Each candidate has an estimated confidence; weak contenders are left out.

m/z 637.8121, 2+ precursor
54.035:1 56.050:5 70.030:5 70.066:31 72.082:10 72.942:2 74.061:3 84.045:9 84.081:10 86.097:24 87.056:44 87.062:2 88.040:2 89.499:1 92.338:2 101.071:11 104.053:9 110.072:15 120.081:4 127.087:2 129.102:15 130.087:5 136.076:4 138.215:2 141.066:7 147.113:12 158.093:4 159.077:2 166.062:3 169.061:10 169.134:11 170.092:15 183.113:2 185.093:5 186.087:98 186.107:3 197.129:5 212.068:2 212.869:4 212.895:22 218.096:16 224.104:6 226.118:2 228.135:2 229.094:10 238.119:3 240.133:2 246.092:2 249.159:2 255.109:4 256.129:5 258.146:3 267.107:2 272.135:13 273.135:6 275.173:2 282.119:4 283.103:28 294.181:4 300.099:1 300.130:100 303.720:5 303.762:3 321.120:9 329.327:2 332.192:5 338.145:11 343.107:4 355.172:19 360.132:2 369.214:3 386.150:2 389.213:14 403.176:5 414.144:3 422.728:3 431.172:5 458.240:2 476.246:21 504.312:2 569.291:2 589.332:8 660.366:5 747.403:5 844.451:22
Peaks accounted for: 70.066 -> immonium P, 84.045 -> immonium Q-17, 84.081 -> immonium K-17, 86.097 -> immonium L/I, 87.056 -> immonium N, 101.071 -> immonium Q, 104.053 -> immonium M, 129.102 -> y1-18, 130.087 -> y1-17, 141.066 -> int(SA-18), 147.113 -> y1, 158.093 -> a2, 159.077 -> int(SA), 169.061 -> b2-17, 185.093 -> int(PS), 186.087 -> b2, 218.096 -> int(NM-28), 229.094 -> int(NN), 238.119 -> int(PSA-18), 246.092 -> int(NM), 256.129 -> int(PSA), 258.146 -> y2-17, 272.135 -> a3, 275.173 -> y2, 282.119 -> b3-18, 283.103 -> b3-17, 300.130 -> b3, 332.192 -> y3, 360.132 -> int(NNM), 369.214 -> int(PSAL), 389.213 -> y4, 403.176 -> a4, 414.144 -> b4-17, 422.728 -> y9(2+), 431.172 -> b4, 458.240 -> y5-18, 476.246 -> y5, 589.332 -> y6, 660.366 -> y7, 747.403 -> y8, 844.451 -> y9
Top candidate: ANNMPSALSGGQK
Reliability: 0.99
Chemical formula: C51H87N17O19S; Calculated mass: 1273.6085 Da; Bond coverage: 11 of 12; From protein: ATPase component (GlnQ) (FTRO_0041770, A0A3F3HG97); Residues: 132-144; Species: Fructobacillus tropaeoli

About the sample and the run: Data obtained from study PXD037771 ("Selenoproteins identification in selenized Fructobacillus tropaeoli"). The sample derives from Fructobacillus tropaeoli. Sample conditions: strain: CRL 2034; material: cell-free extract; medium: MRSf; time: 24 h growth; extract: size-exclusion chromatography selenium peak fraction, trypsin digest. The proteins underwent trypsin digestion. Run on Q Exactive HF, fragmented with HCD.